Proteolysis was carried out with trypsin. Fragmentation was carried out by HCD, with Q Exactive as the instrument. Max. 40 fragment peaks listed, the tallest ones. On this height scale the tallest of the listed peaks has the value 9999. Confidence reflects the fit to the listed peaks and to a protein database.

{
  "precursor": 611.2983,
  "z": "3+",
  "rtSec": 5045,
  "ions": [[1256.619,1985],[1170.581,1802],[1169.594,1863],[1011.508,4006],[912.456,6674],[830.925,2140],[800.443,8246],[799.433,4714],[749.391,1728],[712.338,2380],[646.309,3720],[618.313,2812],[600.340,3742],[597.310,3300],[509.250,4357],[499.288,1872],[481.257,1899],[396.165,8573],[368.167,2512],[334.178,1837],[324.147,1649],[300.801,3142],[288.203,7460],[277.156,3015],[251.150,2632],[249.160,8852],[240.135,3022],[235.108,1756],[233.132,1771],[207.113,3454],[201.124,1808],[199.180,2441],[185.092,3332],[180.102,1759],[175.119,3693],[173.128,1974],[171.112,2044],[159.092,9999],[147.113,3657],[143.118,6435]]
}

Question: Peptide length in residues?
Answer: 17 residues in total.

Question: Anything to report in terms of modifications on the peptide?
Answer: No.

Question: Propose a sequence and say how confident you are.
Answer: LYDPSSGTVSLDGHDIR
P(correct): 99%

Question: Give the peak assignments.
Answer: 175.119: y1; 288.203: y2; 597.310: y5; 712.338: y6; 912.456: y8; 1169.594: y11; 1256.619: y12; 277.156: b2; 249.160: a2

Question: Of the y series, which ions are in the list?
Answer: y1, y2, y5, y6, y8, y11 and y12.

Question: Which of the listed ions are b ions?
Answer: b2.

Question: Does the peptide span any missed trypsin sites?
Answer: No, none.

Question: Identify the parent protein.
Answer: ATP-binding cassette sub-family B member 10, mitochondrial (Abcb10, Q5FVL8), residues 508 to 524.